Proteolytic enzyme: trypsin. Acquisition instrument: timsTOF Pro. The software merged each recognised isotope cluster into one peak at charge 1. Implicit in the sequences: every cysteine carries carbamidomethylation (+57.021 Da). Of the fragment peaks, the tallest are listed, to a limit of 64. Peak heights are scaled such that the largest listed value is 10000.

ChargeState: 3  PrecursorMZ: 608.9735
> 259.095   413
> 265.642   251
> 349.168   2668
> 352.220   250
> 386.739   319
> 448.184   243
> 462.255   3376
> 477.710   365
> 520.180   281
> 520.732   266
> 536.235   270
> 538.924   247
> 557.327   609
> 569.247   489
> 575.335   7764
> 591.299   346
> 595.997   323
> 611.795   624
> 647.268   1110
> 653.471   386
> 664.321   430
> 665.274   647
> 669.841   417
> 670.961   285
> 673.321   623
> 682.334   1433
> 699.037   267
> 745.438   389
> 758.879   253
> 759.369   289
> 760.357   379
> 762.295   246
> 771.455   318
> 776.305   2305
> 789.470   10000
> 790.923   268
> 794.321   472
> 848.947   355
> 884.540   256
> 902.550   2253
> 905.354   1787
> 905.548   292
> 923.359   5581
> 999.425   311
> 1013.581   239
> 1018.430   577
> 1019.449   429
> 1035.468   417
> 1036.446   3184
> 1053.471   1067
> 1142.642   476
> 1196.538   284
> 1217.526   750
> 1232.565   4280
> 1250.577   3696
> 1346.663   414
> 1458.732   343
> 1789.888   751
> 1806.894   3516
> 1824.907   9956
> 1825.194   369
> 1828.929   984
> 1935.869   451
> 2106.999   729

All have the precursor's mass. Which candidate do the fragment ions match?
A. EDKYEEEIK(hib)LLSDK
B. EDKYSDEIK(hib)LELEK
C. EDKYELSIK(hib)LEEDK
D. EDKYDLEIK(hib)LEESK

The answer is EDKYEEEIK(hib)LLSDK, option A. Matched b and y ions stand at 13 for A, 2 for B, 3 for C and 2 for D.

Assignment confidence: 0.90
Fragment matches:
m/z 789.47: y6
m/z 1824.91: p
m/z 575.34: y5
m/z 923.36: b7
m/z 1232.57: b9-18
m/z 1250.58: b9
m/z 462.26: y4
m/z 1036.45: b8
m/z 349.17: y3
m/z 776.31: b6-18
m/z 902.55: y7
m/z 905.35: b7-18
m/z 682.33: b10^2+
m/z 647.27: b5-18
m/z 665.27: b5
m/z 557.33: y5-18
m/z 1018.43: b8-18
m/z 794.32: b6
m/z 1458.73: b11-18
m/z 771.46: y6-18
m/z 536.24: b4
m/z 790.92: y12^2+
m/z 884.54: y7-18
m/z 1013.58: y8-18